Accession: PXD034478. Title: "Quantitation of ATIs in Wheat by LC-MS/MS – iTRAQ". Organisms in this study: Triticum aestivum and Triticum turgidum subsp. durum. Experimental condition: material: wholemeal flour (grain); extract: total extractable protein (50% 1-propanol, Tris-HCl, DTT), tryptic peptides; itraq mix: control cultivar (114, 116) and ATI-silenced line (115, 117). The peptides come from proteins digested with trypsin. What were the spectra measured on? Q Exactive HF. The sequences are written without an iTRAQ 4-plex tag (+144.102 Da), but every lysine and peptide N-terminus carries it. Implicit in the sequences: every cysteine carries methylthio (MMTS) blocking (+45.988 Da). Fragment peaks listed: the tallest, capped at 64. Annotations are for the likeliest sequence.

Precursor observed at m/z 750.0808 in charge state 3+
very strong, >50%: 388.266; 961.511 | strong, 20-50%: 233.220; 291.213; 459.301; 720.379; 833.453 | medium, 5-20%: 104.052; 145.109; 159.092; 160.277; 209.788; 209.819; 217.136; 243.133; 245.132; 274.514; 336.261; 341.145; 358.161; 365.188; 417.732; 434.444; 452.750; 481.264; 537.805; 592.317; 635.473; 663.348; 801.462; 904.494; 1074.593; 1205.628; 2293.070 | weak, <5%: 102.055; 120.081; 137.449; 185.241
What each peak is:
- 291.213: y1
- 388.266: y2
- 459.301: y3
- 801.462: y6
- 365.188: b2
- 592.317: b4
- 663.348: b5
- 720.379: b6
- 833.453: b7
- 904.494: b8
- 961.511: b9
- 1074.593: b10
- 1205.628: b11
- 217.136: internal-IM-CO
- 243.133: internal-LE
- 245.132: internal-IM
- 358.161: internal-LED
- 102.055: immonium E
- 104.052: immonium M
- 145.109: intact tag
Peptide call: GYINAGLAGIMLEDQVAPK (confidence 99%)
Calculated mass: 2247.2177 Da; Precursor error: +1.3 ppm; Bonds covered: 13 of 18; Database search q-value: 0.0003; Residues the ladder does not order: G1-Y2, I3-N4, L12-E13, D14-V16